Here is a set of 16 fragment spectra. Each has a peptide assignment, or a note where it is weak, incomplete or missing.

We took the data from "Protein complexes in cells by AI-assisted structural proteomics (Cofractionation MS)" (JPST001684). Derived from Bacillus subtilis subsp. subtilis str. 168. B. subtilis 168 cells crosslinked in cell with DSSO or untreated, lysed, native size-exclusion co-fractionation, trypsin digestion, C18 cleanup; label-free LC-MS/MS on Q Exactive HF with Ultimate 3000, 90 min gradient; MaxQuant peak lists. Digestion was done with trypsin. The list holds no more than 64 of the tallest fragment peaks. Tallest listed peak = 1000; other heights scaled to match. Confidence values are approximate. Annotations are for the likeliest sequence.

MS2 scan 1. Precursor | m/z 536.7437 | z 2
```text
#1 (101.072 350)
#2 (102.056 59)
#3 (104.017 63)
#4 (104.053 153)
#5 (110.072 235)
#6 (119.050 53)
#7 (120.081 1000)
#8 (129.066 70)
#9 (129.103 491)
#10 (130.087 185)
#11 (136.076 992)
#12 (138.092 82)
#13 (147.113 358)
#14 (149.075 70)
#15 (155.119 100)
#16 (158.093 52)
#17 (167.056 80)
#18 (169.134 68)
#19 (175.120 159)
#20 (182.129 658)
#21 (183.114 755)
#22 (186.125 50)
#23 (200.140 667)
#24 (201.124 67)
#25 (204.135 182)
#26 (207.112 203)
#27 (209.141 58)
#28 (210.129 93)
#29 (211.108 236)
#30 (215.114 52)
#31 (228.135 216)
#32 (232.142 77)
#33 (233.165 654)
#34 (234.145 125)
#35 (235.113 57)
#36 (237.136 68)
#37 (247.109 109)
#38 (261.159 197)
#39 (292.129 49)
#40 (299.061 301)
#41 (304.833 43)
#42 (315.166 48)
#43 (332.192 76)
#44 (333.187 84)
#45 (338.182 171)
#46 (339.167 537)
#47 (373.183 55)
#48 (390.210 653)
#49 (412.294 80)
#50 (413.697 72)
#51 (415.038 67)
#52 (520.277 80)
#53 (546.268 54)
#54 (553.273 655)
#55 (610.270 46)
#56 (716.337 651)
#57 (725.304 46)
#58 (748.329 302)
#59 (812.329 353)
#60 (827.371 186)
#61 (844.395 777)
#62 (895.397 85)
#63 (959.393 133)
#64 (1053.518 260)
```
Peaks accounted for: 147.113 [y1 +K] | 204.135 [y2 +G] | 332.192 [y3 +Q] | 610.270 [y5 +M[+15.9949]M] | 725.304 [y6 +D] | 812.329 [y7 +S] | 959.393 [y8 +F] | 261.159 [b2 +IF] | 129.103 [y1-H2O] | 130.087 [y1-NH3] | 186.125 [y2-H2O] | 315.166 [y3-NH3] | 546.268 [y5-CH4SO] | 748.329 [y7-CH4SO] | 895.397 [y8-CH4SO] | 233.165 [a2] | 101.072 [imm Q] | 104.053 [imm M] | 120.081 [imm F]
Sequences that fit:
- IFSDM[+15.9949]MQGK - 50%
- IFSDMM[+15.9949]QGK - 45%
Organism: Bacillus subtilis

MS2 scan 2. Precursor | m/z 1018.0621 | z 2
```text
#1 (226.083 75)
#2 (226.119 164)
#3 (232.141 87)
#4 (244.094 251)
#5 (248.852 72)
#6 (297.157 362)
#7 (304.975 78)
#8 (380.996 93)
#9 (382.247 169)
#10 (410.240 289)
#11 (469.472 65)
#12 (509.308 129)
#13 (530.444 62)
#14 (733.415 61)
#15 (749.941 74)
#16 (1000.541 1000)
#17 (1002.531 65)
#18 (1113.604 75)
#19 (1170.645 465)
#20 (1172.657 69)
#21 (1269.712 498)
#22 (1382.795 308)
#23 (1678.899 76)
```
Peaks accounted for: 232.141 [y2 +GR] | 1000.541 [y10] | 1170.645 [y12 +GL] | 1269.712 [y13 +V] | 1382.795 [y14 +I] | 244.094 [b2 +EN] | 226.083 [b2-H2O] | 226.119 [internal PAG] | 297.157 [internal PAGA] | 410.240 [internal PAGAI] | 509.308 [internal PAGAIV]
Sequences that fit:
- ENLPAGAIVGLPVSSGVIEGR - 90%
Explained intensity: 79%
Bond coverage: 6 of 20
Organism: Bacillus subtilis

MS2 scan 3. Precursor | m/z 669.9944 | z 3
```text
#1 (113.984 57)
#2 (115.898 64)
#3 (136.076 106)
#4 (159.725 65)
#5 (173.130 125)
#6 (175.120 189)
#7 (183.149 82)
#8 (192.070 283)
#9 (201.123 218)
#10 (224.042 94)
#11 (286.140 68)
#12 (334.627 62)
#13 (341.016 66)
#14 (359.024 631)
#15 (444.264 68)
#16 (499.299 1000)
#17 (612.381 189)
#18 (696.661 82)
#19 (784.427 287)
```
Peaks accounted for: 175.120 [y1 +R] | 499.299 [y4 +PIN] | 612.381 [y5 +I] | 784.427 [y7 +GD] | 201.123 [b2 +LS] | 173.130 [a2] | 286.140 [internal DLG] | 136.076 [imm Y]
Sequences that fit:
- LSDMGYTVEDLGDIPINR - 90%
Explained intensity: 58%
Bond coverage: 5 of 17
Organism: Bacillus subtilis

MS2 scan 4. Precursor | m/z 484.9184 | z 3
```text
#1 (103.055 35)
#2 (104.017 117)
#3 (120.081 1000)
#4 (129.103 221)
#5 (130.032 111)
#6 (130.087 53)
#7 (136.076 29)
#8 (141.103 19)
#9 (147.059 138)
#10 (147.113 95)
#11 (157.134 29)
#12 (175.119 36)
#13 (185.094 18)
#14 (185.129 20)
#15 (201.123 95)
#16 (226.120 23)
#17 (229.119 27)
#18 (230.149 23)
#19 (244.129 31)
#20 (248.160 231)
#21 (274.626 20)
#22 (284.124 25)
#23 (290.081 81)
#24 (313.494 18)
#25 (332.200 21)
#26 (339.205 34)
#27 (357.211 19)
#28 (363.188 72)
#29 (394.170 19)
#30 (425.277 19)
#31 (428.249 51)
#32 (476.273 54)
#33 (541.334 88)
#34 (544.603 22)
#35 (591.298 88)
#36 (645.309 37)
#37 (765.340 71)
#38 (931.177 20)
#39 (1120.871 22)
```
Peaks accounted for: 147.113 [y1 +K] | 248.160 [y2 +T] | 363.188 [y3 +D] | 476.273 [y4 +I] | 591.298 [y5 +D] | 765.340 [y6 +C[+71.0371]] | 244.129 [b2 +DK] | 357.211 [b3 +I] | 428.249 [b4 +A] | 541.334 [b5 +L] | 129.103 [y1-H2O] | 130.087 [y1-NH3] | 230.149 [y2-H2O] | 226.120 [b2-H2O] | 339.205 [b3-H2O] | 645.309 [b11-NH3^2] | 157.134 [internal IA-CO] | 185.129 [internal IA] | 201.123 [internal DI-CO] | 229.119 [internal DI] | 290.081 [internal C[+71.0371]D] | 120.081 [imm F]
Sequences that fit:
- DKIALFC[+71.0371]DIDTK - 90%
Organism: Bacillus subtilis

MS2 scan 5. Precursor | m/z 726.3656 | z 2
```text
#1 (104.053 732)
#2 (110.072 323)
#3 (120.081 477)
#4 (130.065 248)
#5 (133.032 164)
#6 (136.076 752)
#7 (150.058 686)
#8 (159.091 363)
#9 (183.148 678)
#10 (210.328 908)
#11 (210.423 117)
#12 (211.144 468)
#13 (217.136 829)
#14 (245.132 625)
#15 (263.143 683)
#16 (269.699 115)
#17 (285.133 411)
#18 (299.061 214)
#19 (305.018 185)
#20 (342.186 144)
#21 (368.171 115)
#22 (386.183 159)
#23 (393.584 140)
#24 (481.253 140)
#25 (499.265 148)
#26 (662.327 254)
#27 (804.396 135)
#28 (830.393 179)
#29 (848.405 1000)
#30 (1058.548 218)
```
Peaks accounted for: 848.405 [b7] | 830.393 [b7-H2O] | 136.076 [imm Y]
Sequences that fit:
- GYLNREDETAKR - 60%

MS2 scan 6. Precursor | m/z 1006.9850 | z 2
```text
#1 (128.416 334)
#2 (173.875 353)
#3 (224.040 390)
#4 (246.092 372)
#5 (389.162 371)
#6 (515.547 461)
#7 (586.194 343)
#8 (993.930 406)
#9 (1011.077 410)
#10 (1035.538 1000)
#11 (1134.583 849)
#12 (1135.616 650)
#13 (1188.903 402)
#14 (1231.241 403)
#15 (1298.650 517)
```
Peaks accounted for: 1035.538 [y10] | 1134.583 [y11 +V] | 246.092 [b2 +MN] | 586.194 [b5-NH3]
Sequences that fit:
- MNNNELYVSLDIGTSNTK - 60%

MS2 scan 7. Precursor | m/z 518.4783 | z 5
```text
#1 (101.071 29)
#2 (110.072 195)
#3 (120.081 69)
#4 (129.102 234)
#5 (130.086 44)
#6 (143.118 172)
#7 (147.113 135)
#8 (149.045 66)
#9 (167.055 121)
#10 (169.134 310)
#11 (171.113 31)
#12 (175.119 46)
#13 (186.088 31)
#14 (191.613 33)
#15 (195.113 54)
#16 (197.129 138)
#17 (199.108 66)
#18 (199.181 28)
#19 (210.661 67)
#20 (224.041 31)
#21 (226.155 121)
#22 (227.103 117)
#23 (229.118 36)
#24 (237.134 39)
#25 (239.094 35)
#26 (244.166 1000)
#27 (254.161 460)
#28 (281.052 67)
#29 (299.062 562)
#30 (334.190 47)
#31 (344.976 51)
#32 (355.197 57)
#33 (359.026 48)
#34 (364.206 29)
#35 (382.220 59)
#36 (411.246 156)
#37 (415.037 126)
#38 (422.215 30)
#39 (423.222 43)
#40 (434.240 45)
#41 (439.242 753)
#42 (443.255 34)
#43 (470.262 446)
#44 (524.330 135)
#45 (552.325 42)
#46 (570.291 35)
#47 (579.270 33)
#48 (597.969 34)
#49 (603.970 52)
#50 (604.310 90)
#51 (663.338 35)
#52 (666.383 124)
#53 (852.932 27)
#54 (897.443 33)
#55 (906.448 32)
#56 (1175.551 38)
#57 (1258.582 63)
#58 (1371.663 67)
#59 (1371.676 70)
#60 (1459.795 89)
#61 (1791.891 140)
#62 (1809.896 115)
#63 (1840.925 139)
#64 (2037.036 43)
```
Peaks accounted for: 147.113 [y1 +K] | 244.166 [y2 +P] | 470.262 [y4 +PE] | 666.383 [y6 +PV] | 1459.795 [y12] | 1840.925 [y15 +HED] | 2037.036 [y17 +PV] | 254.161 [b2 +RP] | 382.220 [b3 +Q] | 191.613 [b3^2] | 439.242 [b4 +G] | 552.325 [b5 +I] | 443.255 [b8^2 +PVH] | 570.291 [b14^3] | 1809.896 [b15 +T] | 603.970 [b15^3] | 129.102 [y1-H2O] | 130.086 [y1-NH3] | 226.155 [y2-H2O] | 355.197 [y3-H2O] | 237.134 [b2-NH3] | 364.206 [b3-H2O] | 422.215 [b4-NH3] | 1791.891 [b15-H2O] | 411.246 [a4] | 524.330 [a5] | 143.118 [internal GI-CO] | 169.134 [internal PV-CO] | 171.113 [internal GI] | 186.088 [internal QG] | 197.129 [internal PV] | 199.108 [internal PE-CO] | 227.103 [internal PE] | 334.190 [internal PVH] | 423.222 [internal PVPE] | 101.071 [imm Q] | 110.072 [imm H] | 120.081 [imm F] | 604.310 [b15^3 13C]
Sequences that fit:
- RPQGIPVHEDFRFETIPVPEPK - 99%
Explained intensity: 76%
Bond coverage: 13 of 21
Organism: Bacillus subtilis

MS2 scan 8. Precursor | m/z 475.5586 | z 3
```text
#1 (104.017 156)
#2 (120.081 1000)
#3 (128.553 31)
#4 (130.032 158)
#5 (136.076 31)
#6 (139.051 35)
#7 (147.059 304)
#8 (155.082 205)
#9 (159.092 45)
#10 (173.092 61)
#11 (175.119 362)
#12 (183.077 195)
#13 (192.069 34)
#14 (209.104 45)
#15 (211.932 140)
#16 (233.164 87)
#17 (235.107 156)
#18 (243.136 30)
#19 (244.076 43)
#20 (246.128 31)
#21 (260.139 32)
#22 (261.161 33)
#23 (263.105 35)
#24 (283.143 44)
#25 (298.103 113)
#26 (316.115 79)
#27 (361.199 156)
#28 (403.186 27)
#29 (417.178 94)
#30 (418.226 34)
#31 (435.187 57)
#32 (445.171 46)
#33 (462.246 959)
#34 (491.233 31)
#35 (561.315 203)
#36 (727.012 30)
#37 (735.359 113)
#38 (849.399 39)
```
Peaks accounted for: 175.119 [y1 +R] | 361.199 [y2 +W] | 462.246 [y3 +T] | 561.315 [y4 +V] | 735.359 [y5 +C[+71.0371]] | 849.399 [y6 +N] | 316.115 [b3 +EAD] | 183.077 [b2-H2O] | 298.103 [b3-H2O] | 445.171 [b4-H2O] | 173.092 [a2] | 233.164 [internal FI-CO] | 235.107 [internal DF-CO] | 261.161 [internal FI] | 263.105 [internal DF] | 120.081 [imm F] | 159.092 [imm W]
Sequences that fit:
- EADFINC[+71.0371]VTWR - 90%
Organism: Bacillus subtilis

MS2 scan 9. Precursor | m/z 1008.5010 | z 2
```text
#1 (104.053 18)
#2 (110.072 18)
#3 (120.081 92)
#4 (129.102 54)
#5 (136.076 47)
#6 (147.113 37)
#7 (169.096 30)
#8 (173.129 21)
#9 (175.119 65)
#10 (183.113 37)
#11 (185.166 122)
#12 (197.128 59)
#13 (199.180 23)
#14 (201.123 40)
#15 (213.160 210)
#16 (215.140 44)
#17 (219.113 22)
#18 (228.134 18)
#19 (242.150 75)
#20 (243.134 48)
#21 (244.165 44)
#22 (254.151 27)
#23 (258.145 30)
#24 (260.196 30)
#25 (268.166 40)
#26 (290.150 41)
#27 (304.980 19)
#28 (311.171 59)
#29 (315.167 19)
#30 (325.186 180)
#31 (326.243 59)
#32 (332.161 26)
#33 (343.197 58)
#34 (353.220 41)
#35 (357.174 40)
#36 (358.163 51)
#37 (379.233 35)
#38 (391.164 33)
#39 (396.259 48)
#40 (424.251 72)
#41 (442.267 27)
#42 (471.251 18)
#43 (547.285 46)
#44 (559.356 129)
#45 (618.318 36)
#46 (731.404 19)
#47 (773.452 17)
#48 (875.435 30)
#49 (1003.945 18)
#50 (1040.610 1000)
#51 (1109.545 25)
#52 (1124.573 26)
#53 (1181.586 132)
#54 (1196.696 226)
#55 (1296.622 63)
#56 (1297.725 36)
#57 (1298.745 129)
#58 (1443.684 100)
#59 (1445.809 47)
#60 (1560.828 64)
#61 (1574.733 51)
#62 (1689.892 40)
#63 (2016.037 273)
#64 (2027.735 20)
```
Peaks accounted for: 147.113 [y1 +K] | 260.196 [y2 +I] | 1124.573 [y9] | 1181.586 [y10 +G] | 1296.622 [y11 +D] | 1443.684 [y12 +F] | 1574.733 [y13 +M] | 242.150 [b3 +AGL] | 343.197 [b4 +T] | 442.267 [b5 +V] | 129.102 [y1-H2O] | 731.404 [y6-H2O] | 325.186 [b4-H2O] | 424.251 [b5-H2O] | 332.161 [internal TVM] | 104.053 [imm M] | 120.081 [imm F]
Sequences that fit:
- AGLTVMFDGPMFNEFVIK - 99%
Explained intensity: 23%
Bond coverage: 9 of 17
Organism: Bacillus subtilis

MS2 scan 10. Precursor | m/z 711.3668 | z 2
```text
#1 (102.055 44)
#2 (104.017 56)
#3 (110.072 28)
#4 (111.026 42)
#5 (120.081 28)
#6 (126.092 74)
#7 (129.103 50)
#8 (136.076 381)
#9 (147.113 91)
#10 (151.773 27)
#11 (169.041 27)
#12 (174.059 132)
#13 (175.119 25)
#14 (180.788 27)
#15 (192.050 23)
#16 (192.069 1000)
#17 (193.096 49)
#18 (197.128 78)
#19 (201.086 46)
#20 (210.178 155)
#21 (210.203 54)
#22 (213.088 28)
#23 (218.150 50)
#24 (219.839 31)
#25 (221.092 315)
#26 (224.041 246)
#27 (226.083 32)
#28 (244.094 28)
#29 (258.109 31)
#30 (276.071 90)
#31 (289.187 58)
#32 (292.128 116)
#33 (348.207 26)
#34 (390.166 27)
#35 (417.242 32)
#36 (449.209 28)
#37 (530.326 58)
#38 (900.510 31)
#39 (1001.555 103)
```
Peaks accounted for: 147.113 [y1 +K] | 218.150 [y2 +A] | 289.187 [y3 +A] | 417.242 [y4 +Q] | 530.326 [y5 +L] | 900.510 [y8 +EQL] | 1001.555 [y9 +T] | 221.092 [b2 +YG] | 292.128 [b3 +A] | 129.103 [y1-H2O] | 193.096 [a2] | 258.109 [internal GAE] | 102.055 [imm E] | 136.076 [imm Y]
Sequences that fit:
- YGAETEQLLQAAK - 99%
Explained intensity: 37%
Bond coverage: 9 of 12
Organism: Bacillus subtilis

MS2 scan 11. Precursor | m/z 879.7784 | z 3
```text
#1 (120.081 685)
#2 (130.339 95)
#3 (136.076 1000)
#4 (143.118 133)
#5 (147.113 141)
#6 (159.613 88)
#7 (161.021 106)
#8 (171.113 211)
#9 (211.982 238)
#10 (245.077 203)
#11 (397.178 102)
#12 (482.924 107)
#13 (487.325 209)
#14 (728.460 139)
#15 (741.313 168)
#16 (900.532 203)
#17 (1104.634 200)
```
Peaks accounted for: 147.113 [y1 +K] | 487.325 [y5] | 728.460 [y7 +LQ] | 1104.634 [y11] | 171.113 [b2 +AV] | 741.313 [b7] | 397.178 [b4-H2O] | 143.118 [a2] | 245.077 [internal DE] | 120.081 [imm F] | 136.076 [imm Y]
Sequences that fit:
- AVDENPDPNTIFGYGFTALQAGLVK - 90%
Explained intensity: 79%
Bond coverage: 6 of 24
Organism: Bacillus subtilis

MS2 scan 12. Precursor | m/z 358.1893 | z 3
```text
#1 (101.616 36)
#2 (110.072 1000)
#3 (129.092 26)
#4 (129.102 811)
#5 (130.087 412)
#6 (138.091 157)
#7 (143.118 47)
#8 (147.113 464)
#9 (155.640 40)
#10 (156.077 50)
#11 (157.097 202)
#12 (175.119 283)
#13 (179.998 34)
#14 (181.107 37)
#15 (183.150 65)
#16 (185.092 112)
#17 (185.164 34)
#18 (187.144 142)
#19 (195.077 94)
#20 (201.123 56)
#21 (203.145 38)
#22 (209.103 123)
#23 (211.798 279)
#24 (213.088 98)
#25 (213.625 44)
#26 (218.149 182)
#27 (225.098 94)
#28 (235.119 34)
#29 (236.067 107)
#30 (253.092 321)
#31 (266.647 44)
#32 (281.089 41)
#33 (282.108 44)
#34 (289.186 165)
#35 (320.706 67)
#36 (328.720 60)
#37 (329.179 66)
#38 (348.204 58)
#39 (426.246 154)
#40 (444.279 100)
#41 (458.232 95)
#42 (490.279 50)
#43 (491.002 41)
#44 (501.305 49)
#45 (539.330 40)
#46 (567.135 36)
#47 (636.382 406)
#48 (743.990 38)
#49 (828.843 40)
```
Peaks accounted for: 147.113 [y1 +K] | 218.149 [y2 +A] | 289.186 [y3 +A] | 426.246 [y4 +H] | 213.625 [y4^2] | 539.330 [y5 +L] | 636.382 [y6 +P] | 329.179 [y9^3 +PDH] | 185.092 [b2 +SP] | 129.102 [y1-H2O] | 130.087 [y1-NH3] | 201.123 [y2-NH3] | 282.108 [b3-H2O] | 157.097 [a2] | 181.107 [internal HA-CO] | 209.103 [internal HA] | 213.088 [internal PD] | 225.098 [internal DH-CO] | 235.119 [internal HP] | 253.092 [internal DH] | 348.204 [internal HPL] | 490.279 [internal PLHAA] | 110.072 [imm H]
Sequences that fit:
- SPDHPLHAAK - 99%
Explained intensity: 71%
Bond coverage: 8 of 9
Organism: Bacillus subtilis

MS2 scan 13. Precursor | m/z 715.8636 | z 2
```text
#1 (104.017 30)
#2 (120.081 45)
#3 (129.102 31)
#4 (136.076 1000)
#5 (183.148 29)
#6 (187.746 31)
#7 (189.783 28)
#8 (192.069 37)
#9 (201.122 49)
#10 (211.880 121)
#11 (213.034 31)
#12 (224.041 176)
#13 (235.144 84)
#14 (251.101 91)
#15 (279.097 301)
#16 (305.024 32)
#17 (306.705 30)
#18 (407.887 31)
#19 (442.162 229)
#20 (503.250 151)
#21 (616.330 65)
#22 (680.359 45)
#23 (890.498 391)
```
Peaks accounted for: 680.359 [y5] | 890.498 [y7 +PL] | 279.097 [b2 +YD] | 442.162 [b3 +Y] | 129.102 [y1-H2O] | 251.101 [a2] | 503.250 [internal PLYE] | 616.330 [internal PLYEI] | 136.076 [imm Y]
Sequences that fit:
- YDYVPLYEIQK - 90%
Explained intensity: 75%
Bond coverage: 4 of 10
Organism: Bacillus subtilis

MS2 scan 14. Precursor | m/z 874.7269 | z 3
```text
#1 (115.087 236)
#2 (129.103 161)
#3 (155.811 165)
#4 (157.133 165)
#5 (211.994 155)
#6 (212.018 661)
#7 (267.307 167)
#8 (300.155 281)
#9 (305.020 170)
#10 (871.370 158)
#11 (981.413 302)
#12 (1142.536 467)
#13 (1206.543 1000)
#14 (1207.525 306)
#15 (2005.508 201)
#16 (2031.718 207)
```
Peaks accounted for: 981.413 [y9] | 1206.543 [y11 +PQ] | 300.155 [b3 +ALD] | 129.103 [y1-H2O] | 1142.536 [y11-CH4SO] | 157.133 [a2]
Sequences that fit:
- ALDQANAM[+15.9949]AELNSAPQDDM[+15.9949]ADLSAK - 60%

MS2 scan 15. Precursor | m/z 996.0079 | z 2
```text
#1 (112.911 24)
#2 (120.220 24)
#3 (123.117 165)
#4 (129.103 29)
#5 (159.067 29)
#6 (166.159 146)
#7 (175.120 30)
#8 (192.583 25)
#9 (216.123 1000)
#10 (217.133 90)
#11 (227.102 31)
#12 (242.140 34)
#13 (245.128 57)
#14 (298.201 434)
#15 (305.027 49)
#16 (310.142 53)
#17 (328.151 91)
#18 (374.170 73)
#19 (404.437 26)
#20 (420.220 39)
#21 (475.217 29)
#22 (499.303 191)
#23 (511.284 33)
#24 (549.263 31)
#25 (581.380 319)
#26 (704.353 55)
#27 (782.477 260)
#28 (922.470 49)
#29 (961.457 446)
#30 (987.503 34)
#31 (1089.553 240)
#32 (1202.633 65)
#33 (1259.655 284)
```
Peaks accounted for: 175.120 [y1 +R] | 420.220 [y4 +GTS] | 549.263 [y5 +E] | 961.457 [y9] | 1089.553 [y10 +K] | 1202.633 [y11 +I] | 1259.655 [y12 +G] | 922.470 [y18^2] | 245.128 [b2 +FP] | 374.170 [b3 +E] | 475.217 [b4 +T] | 217.133 [a2] | 328.151 [internal PET]
Sequences that fit:
- FPETSGIGIKPVSEEGTSR - 99%
Explained intensity: 34%
Bond coverage: 11 of 18
Organism: Bacillus subtilis

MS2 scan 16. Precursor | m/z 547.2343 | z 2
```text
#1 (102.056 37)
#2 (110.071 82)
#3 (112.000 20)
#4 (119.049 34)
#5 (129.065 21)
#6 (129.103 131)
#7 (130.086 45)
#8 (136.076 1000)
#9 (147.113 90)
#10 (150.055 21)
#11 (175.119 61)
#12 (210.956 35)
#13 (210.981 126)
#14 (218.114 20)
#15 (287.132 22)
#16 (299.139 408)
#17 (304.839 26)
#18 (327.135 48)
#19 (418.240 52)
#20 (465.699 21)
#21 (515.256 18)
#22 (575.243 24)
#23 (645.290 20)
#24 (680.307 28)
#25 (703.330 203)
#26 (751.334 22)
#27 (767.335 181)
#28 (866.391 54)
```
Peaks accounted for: 147.113 [y1 +K] | 418.240 [y3 +RD] | 680.307 [y5 +M[+15.9949]D] | 767.335 [y6 +S] | 465.699 [y7^2 +Y] | 327.135 [b2 +YY] | 129.103 [y1-H2O] | 130.086 [y1-NH3] | 515.256 [y4-H2O] | 299.139 [a2] | 136.076 [imm Y]
Sequences that fit:
- YYSM[+15.9949]DRDK - 99%
Explained intensity: 71%
Bond coverage: 5 of 7
Organism: Bacillus subtilis